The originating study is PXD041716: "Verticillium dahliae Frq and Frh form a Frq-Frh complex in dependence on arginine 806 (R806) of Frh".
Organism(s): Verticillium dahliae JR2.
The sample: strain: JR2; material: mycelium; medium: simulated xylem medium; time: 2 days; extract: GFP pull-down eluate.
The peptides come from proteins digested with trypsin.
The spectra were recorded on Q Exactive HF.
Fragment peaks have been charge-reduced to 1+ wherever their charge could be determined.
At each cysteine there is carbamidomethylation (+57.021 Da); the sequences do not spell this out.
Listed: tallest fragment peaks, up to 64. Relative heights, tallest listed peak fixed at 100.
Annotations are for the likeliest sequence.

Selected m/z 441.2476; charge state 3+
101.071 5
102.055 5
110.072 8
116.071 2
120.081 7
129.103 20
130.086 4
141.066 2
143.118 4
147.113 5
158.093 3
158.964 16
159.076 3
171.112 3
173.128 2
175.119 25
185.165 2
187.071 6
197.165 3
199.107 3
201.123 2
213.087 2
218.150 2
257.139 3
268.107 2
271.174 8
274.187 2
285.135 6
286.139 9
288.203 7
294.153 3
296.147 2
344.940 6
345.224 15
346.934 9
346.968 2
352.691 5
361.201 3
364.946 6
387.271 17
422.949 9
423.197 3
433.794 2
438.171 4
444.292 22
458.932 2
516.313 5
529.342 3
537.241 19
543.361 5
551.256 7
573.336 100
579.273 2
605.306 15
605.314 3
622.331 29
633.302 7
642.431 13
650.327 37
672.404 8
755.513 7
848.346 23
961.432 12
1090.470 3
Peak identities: 573.336 -> y5+, 650.327 -> b6+, 622.331 -> a6+, 175.119 -> y1+, 129.103 -> a2+, 537.241 -> b5+, 387.271 -> y3+, 286.139 -> int. VGE, 271.174 -> y2-NH3+, 110.072 -> H immonium, 672.404 -> y6+, 633.302 -> b6-NH3+, 288.203 -> y2+, 187.071 -> int. GE, 102.055 -> E immonium, 516.313 -> y4+, 438.171 -> int. GHEN, 159.076 -> int. GE-CO, 294.153 -> b3+, 423.197 -> b4+, 158.093 -> y1-NH3+
Peptide: VGHENLVGEVIR
Conf.: almost certain
Runners-up: -
PTMs: none; Monoisotopic mass: 1320.7150 Da; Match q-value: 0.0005; Observed mass: 1320.721 Da; Stretches of unproven order: V1-H3